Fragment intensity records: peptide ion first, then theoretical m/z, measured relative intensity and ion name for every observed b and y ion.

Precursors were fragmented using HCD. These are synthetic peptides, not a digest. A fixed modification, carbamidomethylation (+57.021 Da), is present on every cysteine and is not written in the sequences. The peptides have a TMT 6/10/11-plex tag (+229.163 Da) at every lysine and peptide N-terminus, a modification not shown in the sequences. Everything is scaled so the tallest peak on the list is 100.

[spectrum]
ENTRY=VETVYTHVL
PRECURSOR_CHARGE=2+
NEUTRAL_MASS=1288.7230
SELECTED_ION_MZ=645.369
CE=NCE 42
MZ,Rel. Int.,label
132.102,2,y1
231.170,6,y2
329.239,20,b1
368.229,5,y3
458.281,28,b2
530.287,4,b7^2
559.329,65,b3
658.397,100,b4
821.461,72,b5
922.508,42,b6

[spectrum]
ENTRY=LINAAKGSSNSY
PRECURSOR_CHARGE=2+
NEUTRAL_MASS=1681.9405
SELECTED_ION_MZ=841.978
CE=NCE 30
MZ,Rel. Int.,label
343.254,100,b1
456.338,41,b2
535.360,33,b6^2
563.871,10,b7^2
570.381,32,b3
607.387,23,b8^2
641.418,26,b4
650.903,22,b9^2
707.925,57,b10^2
712.456,25,b5
751.441,88,b11^2
971.500,15,y7
1042.537,17,y8
1113.574,9,y9
1227.617,16,y10
1340.701,19,y11

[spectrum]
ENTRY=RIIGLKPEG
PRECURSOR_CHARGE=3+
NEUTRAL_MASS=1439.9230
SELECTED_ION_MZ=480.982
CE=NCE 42
MZ,Rel. Int.,label
193.639,31,b1^2
205.082,13,y2
250.181,4,b2^2
302.135,100,y3
306.723,4,b3^2
335.234,15,b4^2
386.271,31,b1
391.776,11,b5^2
499.355,6,b2
570.405,19,b6^2
612.439,4,b3
659.393,19,y4
669.461,18,b4
772.477,2,y5
782.545,34,b5
829.498,6,y6
942.582,2,y7
1055.666,2,y8

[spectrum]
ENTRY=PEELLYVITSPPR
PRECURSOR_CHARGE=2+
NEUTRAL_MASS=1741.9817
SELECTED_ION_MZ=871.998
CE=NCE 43
MZ,Rel. Int.,label
175.119,33,y1
272.172,9,y2
369.224,64,y3
456.257,64,y4
557.304,41,y5
585.308,81,b3
670.388,29,y6
698.392,70,b4
769.457,12,y7
811.476,100,b5
932.520,18,y8
974.540,68,b6
1045.604,16,y9
1073.608,28,b7
1158.688,14,y10
1186.692,4,b8
1287.731,10,y11
1416.773,3,y12
1568.877,10,b12